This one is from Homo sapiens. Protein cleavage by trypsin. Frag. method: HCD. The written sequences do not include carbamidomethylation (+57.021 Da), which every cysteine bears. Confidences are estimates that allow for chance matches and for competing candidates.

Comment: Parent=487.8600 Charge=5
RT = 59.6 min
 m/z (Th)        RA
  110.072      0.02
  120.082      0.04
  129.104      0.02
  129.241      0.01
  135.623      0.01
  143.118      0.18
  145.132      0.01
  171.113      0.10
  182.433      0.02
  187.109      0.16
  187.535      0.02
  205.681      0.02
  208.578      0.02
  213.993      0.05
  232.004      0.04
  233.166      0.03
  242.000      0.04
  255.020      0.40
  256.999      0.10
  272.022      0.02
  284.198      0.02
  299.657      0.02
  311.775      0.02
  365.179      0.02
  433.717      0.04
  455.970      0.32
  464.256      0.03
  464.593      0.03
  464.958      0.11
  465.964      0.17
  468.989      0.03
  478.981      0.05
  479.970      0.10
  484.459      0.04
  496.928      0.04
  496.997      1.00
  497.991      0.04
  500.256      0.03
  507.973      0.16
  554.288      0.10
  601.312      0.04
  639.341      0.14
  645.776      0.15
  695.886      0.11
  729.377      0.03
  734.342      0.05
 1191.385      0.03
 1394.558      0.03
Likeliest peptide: DVEKDFPTILGLLQHQTTHSR
ID confidence: probable
PTMs: none
Elemental formula: C107H171N31O34
Calculated mass: 2434.2605 Da
Error: +1.3 ppm
Intensity explained: 20%
From protein: Zinc finger protein 549 (ZNF549, Q6P9A3)
Protein's organism: Homo sapiens
Residues whose order the peaks leave open: D1-F6, P7-I9, G11-L12, L13-Q14, T18-R21
Marked peaks: {"187.109": "a_2+", "639.341": "y_11++", "695.886": "y_12++", "554.288": "y_9++", "734.342": "b_6+", "433.717": "y_7++", "120.082": "F immonium", "484.459": "precursor-NH3^5", "601.312": "y_5+", "729.377": "y_6+", "464.593": "y_12+++ M+1", "500.256": "y_4+", "464.256": "y_12+++", "365.179": "y_6++", "110.072": "H immonium"}